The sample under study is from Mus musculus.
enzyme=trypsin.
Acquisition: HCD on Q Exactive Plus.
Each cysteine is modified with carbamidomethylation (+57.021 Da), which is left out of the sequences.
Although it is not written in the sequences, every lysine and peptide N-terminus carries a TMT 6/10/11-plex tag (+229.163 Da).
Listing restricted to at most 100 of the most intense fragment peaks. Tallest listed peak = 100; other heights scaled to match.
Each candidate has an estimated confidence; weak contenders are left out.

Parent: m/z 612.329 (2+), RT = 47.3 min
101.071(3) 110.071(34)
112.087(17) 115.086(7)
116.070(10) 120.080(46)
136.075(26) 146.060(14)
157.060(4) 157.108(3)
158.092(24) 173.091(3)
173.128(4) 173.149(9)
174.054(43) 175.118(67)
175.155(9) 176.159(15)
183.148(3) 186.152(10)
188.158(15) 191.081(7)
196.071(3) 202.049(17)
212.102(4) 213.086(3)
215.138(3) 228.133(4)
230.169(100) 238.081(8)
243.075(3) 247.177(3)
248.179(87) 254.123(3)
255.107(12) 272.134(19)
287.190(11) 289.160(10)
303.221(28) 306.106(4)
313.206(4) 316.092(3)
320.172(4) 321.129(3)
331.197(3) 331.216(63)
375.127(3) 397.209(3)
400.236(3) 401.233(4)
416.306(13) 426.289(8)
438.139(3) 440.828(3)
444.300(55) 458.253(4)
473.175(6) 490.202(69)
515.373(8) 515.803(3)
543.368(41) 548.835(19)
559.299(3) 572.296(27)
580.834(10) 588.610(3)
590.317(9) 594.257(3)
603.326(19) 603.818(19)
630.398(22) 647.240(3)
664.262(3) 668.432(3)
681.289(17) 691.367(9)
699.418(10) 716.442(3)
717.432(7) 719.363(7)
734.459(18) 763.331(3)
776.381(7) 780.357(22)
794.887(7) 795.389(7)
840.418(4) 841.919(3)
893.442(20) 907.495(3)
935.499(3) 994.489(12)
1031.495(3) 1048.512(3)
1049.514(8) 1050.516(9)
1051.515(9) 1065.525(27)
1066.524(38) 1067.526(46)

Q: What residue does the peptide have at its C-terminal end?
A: R (arginine).

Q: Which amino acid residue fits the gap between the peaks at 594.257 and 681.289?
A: Difference 87.032, in line with serine (S) (residue mass 87.032).

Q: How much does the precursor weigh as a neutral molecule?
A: It is 1222.643 Da, since (m/z − 1.00728) × 2 gives that value.

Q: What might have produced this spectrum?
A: {"TIVSSW(+31.99)NR": "90%"}

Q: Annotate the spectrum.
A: 175.12 y1, 289.16 y2, 594.26 y4, 681.29 y5, 780.36 y6, 893.44 y7, 331.22 b1, 444.30 b2, 543.37 b3, 630.40 b4, 717.43 b5, 935.50 b6, 157.11 y1-18, 158.09 y1-17, 272.13 y2-17, 490.20 y3-17, 664.26 y5-17, 763.33 y6-17, 426.29 b2-18, 699.42 b5-18, 303.22 a1, 416.31 a2, 515.37 a3, 603.33 parent-18^2, 603.82 parent-17^2, 112.09 imm(R-17), 230.17 whole tag

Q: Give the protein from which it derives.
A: Exosome complex component 10 (Exosc10, P56960), residues 151 to 158.